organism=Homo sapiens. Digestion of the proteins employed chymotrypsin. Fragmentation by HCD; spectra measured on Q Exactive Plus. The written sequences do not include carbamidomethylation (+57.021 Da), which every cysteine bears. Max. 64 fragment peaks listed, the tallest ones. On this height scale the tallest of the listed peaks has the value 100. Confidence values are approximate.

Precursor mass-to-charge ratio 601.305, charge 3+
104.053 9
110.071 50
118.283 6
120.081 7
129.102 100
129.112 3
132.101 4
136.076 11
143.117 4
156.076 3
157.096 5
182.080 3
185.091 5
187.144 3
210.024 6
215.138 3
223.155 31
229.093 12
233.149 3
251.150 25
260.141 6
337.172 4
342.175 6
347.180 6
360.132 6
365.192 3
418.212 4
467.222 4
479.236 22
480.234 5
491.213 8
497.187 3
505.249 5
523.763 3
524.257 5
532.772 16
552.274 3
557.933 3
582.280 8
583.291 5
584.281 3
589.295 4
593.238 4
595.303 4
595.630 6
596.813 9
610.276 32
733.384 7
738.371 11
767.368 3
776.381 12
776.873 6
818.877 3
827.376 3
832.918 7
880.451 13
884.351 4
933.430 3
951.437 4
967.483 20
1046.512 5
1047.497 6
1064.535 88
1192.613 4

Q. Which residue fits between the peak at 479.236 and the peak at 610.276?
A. Between the peaks lies a gap of 131.040, matching methionine (M), for which the residue mass is 131.040.

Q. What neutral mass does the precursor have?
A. 1800.893 Da, which is the difference m/z − 1.00728 multiplied by 3.

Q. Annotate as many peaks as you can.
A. 132.101 y1 +L, 233.149 y2 +T, 733.384 y6, 880.451 y7 +F, 967.483 y8 +S, 1064.535 y9 +P, 532.772 y9^2+, 596.813 y10^2+ +K, 776.381 y13^2+ +NNM, 832.918 y14^2+ +I, 251.150 b2 +HI, 365.192 b3 +N, 479.236 b4 +N, 610.276 b5 +M, 738.371 b6 +K, 418.212 b7^2+ +P, 215.138 y2-H2O, 523.763 y9-H2O^2+, 524.257 y9-NH3^2+, 347.180 b3-H2O, 776.873 b13-NH3^2+, 223.155 a2, 582.280 a5, 595.303 precursor-H2O^3+, 595.630 precursor-NH3^3+, 157.096 PS-CO internal, 185.091 PS internal, 229.093 NN internal, 260.141 MK internal, 342.175 INN internal, 360.132 NNM internal, 104.053 immonium M, 110.071 immonium H, 120.081 immonium F, 129.112 immonium R

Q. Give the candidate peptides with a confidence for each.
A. HINNMKPSFTRENTL
ID confidence: 99%
Lower-ranked matches: none close

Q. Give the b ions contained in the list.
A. b2, b3, b4, b5, b6 and b7.

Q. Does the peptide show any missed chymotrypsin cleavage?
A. It contains 1, located after F9.